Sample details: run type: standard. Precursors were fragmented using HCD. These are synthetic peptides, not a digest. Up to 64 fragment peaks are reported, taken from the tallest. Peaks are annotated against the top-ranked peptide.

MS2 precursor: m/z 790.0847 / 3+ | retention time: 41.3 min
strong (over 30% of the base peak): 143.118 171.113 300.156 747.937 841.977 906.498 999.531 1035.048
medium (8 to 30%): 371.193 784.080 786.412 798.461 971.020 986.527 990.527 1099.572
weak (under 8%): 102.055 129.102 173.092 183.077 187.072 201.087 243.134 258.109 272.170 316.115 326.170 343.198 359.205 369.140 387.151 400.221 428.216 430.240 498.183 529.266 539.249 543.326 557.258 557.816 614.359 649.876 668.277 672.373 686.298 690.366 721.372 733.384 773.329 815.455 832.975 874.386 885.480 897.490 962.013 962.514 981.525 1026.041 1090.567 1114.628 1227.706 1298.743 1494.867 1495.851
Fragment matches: 102.06 [immonium E]; 143.12 [a2]; 171.11 [b2]; 173.09 [int(EA-28)]; 183.08 [int(EA-18)]; 187.07 [int(GE)]; 201.09 [int(EA)]; 243.13 [int(LE)]; 258.11 [int(EAG)]; 272.17 [y2]; 300.16 [b3]; 316.12 [int(GEE)]; 343.20 [a4]; 359.21 [y3]; 371.19 [b4]; 387.15 [int(EAGE)]; 400.22 [a5]; 428.22 [b5]; 430.24 [y4]; 529.27 [a6]; 539.25 [b6-18]; 543.33 [y5]; 557.26 [b6]; 557.82 [y10^2]; 614.36 [y11^2]; 649.88 [y12^2]; 672.37 [y6]; 686.30 [b7]; 690.37 [y20^3]; 733.38 [b15-18^2]; 747.94 [y14^2]; 773.33 [b8]; 784.08 [prec-18^3]; 786.41 [y7]; 798.46 [y15^2]; 832.98 [y16-18^2]; 841.98 [y16^2]; 874.39 [b9]; 885.48 [y8]; 897.49 [y17-18^2]; 906.50 [y17^2]; 962.01 [y18-18^2]; 962.51 [y18-17^2]; 971.02 [y18^2]; 986.53 [y9]; 990.53 [y19-18^2]; 999.53 [y19^2]; 1026.04 [y20-18^2]; 1035.05 [y20^2]; 1090.57 [y21-18^2]; 1099.57 [y21^2]; 1114.63 [y10]; 1227.71 [y11]; 1298.74 [y12]; 1494.87 [y14]
Proposed sequence: GLEAGEESTPVALKTVNELASPR - 99%
Modified residues: none | Formula: C101H170N28O37 | Calculated monoisotopic mass: 2367.2282 Da | Precursor mass error: +1.7 ppm | Backbone bonds with an ion: 19 of 22 | Measured neutral mass: 2367.232 Da